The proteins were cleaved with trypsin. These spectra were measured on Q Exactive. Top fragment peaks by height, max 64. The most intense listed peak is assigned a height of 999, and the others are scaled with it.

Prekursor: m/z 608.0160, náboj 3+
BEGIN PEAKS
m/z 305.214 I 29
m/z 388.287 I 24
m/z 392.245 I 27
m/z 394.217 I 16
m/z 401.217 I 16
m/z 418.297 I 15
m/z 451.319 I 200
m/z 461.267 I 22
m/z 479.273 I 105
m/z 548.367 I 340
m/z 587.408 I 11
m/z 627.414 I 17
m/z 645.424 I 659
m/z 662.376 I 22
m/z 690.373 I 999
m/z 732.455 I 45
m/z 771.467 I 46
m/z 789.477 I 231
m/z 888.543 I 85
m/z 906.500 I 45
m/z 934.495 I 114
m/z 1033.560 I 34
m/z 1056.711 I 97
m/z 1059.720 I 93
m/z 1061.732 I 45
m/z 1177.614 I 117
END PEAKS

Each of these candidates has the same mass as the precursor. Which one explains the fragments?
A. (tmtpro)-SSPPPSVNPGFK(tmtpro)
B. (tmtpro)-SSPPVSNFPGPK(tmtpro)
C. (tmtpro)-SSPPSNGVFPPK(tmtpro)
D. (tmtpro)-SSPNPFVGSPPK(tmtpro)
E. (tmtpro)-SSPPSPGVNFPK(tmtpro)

Candidate D. Matched fragment ions of the b and y series: 3 for A, 4 for B, 6 for C, 12 for D and 4 for E.

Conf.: 99%
Matched peaks: y1 = 451.319, y2 = 548.367, y3 = 645.424, y4 = 732.455, y5 = 789.477, y6 = 888.543, b1 = 392.245, b2 = 479.273, b4 = 690.373, b6 = 934.495, b7 = 1033.560, b9 = 1177.614, y3-18 = 627.414, y5-18 = 771.467, b2-18 = 461.267, a4 = 662.376, a6 = 906.500, int(PFVG) = 401.217, cleaved tag = 305.214